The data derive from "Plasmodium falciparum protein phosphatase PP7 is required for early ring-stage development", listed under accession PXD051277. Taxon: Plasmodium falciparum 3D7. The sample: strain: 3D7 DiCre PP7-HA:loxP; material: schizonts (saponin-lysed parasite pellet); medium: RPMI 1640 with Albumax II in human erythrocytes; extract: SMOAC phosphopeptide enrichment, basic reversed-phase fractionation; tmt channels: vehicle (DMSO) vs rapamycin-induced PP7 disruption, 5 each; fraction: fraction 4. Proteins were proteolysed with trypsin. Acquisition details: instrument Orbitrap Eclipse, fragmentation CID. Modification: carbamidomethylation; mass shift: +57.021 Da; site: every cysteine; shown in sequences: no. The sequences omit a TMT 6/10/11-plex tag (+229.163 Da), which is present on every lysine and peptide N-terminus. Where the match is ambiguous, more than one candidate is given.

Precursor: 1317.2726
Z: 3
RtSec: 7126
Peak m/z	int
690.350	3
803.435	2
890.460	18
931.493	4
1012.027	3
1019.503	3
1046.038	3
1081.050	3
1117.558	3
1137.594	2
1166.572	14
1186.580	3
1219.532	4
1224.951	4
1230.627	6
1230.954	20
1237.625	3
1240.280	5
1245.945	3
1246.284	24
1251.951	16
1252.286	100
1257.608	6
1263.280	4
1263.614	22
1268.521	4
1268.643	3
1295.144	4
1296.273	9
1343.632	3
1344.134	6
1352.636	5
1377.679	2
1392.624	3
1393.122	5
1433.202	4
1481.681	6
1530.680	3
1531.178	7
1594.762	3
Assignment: ETTEIQGEIM(+15.99)GETKS(+79.97)S(+79.97)IEADFEPQECK (60%) / ETTEIQGEIM(+15.99)GET(+79.97)KSS(+79.97)IEADFEPQECK (30%) / ETTEIQGEIM(+15.99)GET(+79.97)KS(+79.97)SIEADFEPQECK (5%)
Source protein: Coronin (PF3D7_1251200, Q8I4S2); Precursor neutral mass: 3948.796 Da
Annotation (best match):
890.460	y5
1019.503	y6 +E
1166.572	y7 +F
1352.636	y9 +AD
1481.681	y10 +E
1594.762	y11 +I
690.350	b4
803.435	b5 +I
931.493	b6 +Q
1117.558	b8 +GE
1377.679	b10 +IM(+15.99)
1392.624	b20 2+
1530.680	b22 2+ +FE
1046.038	b15-H3PO4 2+
1343.632	b20-H3PO4 2+
1344.134	b20-H3PO4 2+ isotope
1393.122	b20 2+ isotope
1531.178	b22 2+ isotope